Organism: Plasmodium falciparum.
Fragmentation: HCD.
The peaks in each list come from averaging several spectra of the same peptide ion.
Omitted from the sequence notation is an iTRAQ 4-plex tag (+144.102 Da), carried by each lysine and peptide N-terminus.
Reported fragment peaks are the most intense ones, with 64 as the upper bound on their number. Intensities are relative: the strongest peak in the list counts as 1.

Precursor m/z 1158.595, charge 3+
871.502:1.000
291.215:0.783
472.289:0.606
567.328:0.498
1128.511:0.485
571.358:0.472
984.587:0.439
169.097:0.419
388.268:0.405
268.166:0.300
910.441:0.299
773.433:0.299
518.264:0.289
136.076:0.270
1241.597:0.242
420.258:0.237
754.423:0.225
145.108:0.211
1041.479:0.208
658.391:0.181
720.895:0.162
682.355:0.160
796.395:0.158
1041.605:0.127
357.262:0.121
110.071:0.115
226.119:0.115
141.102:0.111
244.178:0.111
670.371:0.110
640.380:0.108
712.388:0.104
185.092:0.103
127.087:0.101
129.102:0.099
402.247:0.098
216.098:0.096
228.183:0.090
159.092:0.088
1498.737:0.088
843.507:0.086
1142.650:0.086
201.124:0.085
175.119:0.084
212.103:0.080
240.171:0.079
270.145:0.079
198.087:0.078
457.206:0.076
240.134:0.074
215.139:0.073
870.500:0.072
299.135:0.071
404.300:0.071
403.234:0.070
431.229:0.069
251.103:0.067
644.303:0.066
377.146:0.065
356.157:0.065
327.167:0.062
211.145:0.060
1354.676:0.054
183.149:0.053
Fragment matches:
y1	291.215
y2	420.258
y3	567.328
y4	682.355
y5	796.395
y6	910.441
y7	1041.479
y8	1128.511
y9	1241.597
y10	1354.676
y12	1498.737
b1	244.178
b2	357.262
b3	472.289
b4	571.358
b5	658.391
b7	871.502
b8	984.587
b9	1041.605
b10	1142.650
y2-18	402.247
y2-17	403.234
b5-18	640.380
b6-18	754.423
a7	843.507
internal-PA-28	141.102
internal-PA	169.097
internal-TN-18	198.087
internal-SL	201.124
internal-TN	216.098
internal-YS	251.103
internal-PAV	268.166
internal-TPA	270.145
internal-NDF	377.146
internal-PAVY	431.229
internal-PAVYS	518.264
immonium Y	136.076
cleaved tag	145.108
Peptide matches:
1. VIDVSNVIGTNTTPAVYSGSLLSMNNDFEK | 0.99
PTMs: only the fixed ones
Formula: C146[13C]6H245N37[15N]2O51S
Monoisotopic mass: 3472.7639 Da
Matched intensity: 77%
Bond coverage: 20 of 29
From protein: Merozoite surface protein P92 (PF92, Q8ID66)
Residues: 132-161
Residues whose order the peaks leave open: N6-V7, N11-S18, G19-S20